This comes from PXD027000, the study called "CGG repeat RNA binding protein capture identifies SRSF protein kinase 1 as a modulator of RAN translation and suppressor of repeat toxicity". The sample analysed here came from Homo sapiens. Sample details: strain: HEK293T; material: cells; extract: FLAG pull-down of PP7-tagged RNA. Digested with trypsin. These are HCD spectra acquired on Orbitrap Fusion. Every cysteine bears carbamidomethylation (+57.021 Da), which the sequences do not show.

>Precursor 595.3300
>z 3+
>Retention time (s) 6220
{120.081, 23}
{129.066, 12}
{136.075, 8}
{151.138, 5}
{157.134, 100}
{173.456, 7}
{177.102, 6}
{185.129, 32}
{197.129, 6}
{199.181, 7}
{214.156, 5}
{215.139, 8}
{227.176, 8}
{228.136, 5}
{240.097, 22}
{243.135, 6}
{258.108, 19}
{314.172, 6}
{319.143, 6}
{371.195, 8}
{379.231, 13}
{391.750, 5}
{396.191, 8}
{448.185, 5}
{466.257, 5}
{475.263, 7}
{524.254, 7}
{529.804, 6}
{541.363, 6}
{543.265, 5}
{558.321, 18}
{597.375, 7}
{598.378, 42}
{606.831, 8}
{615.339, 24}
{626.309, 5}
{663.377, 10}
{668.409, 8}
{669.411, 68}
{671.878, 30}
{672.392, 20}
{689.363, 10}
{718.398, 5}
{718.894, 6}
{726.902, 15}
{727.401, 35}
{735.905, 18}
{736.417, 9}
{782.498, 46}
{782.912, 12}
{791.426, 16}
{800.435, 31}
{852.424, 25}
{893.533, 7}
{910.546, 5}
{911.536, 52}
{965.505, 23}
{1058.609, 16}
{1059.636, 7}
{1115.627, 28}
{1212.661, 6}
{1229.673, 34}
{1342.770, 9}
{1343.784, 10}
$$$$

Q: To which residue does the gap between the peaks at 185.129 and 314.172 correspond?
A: Gap: 129.043 | Match: glutamate (E) | Residue mass: 129.043

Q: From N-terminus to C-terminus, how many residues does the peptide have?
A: 16 amino acid residues.

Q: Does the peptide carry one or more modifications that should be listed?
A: Yes. Modification entry: a heavy SILAC label on R13 and a SILAC label on K16.

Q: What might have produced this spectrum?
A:
1. ALEQLNGFELAGR[Label:13C(6)]PMK[Label:2H(4)], 99%

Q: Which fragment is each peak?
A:
ion	m/z
y1	151.138
y3	379.231
y4	541.363
y5	598.378
y6	669.411
y7	782.498
y7++	391.750
y8	911.536
y9	1058.609
y9++	529.804
y10	1115.627
y10++	558.321
y11	1229.673
y11++	615.339
y12	1342.770
y12++	671.878
y13++	735.905
y14++	800.435
b2	185.129
b3	314.172
y8-H2O	893.533
y11-NH3	1212.661
y11-NH3++	606.831
y12-NH3++	663.377
y13-H2O++	726.902
y13-NH3++	727.401
y14-H2O++	791.426
a2	157.134
internal-AG	129.066
internal-LE-CO	215.139
internal-LN	228.136
internal-EQ-H2O	240.097
internal-LE	243.135
internal-EQ	258.108
internal-NGF	319.143
internal-LEQ	371.195
internal-NGFE	448.185
imm. F	120.081
y12 isotope	1343.784

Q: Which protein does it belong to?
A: RNA-binding protein 39 (RBM39, Q14498), residues 307 to 322.

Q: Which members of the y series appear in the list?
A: y1, y3, y4, y5, y6, y7, y8, y9, y10, y11, y12, y13 and y14.

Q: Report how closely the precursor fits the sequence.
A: Calc. m/z 595.3305, error -0.8 ppm.